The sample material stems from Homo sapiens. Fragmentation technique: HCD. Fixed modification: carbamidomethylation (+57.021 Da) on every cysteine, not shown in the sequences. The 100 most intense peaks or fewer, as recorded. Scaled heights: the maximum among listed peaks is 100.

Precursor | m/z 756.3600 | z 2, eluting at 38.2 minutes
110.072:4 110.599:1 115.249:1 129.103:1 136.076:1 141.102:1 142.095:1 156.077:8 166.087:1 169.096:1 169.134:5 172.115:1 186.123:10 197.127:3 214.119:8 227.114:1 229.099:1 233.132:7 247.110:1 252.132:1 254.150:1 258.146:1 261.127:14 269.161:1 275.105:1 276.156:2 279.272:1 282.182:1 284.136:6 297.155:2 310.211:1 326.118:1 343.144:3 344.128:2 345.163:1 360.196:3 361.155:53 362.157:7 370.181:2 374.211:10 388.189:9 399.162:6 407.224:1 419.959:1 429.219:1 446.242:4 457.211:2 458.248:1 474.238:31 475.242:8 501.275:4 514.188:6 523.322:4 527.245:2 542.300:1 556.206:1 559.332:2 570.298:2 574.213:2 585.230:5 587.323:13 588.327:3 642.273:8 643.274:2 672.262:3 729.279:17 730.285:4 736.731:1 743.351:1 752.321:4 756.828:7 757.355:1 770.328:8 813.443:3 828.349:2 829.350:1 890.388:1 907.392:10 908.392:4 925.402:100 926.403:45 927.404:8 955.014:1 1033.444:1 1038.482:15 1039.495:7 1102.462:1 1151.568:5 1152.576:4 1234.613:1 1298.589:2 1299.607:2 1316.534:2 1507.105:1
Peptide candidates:
1. NVM(ox)LLPVGSADDGAH: 99%
Modified residues: oxidation on M3
Cleavages seen: 13 of 14
Protein match: Cytosolic non-specific dipeptidase (CNDP2, Q96KP4)
Organism: Homo sapiens
Residues whose order the peaks leave open: N1-V2
Labelled peaks: H immonium at 110.072 | y1 at 156.077 | int. PV-CO at 169.134 | a2 at 186.123 | int. PV at 197.127 | b2 at 214.119 | y2 at 227.114 | int. M(ox)L-CO at 233.132 | int. VM(ox) at 247.110 | int. PVG at 254.150 | int. M(ox)L at 261.127 | y3 at 284.136 | b3-CH4SO at 297.155 | int. LPV at 310.211 | b3-H2O at 343.144 | b3-NH3 at 344.128 | int. VM(ox)L at 360.196 | b3 at 361.155 | b3 M+1 at 362.157 | int. M(ox)LL at 374.211 | y4 at 399.162 | a4 at 446.242 | b4-NH3 at 457.211 | b4 at 474.238 | b4 M+1 at 475.242 | y5 at 514.188 | b5-CH4SO at 523.322 | int. PVGSAD at 527.245 | a5 at 559.332 | b5-NH3 at 570.298 | y6 at 585.230 | b5 at 587.323 | b5 M+1 at 588.327 | y7 at 672.262 | y8 at 729.279 | y8 M+1 at 730.285 | y9 at 828.349 | y9 M+1 at 829.350 | y10-H2O at 907.392 | y10-H2O M+1 at 908.392 | y10 at 925.402 | y10 M+1 at 926.403 | y10 M+2 at 927.404 | y11 at 1038.482 | y12 at 1151.568 | y12 M+1 at 1152.576 | y13-CH4SO at 1234.613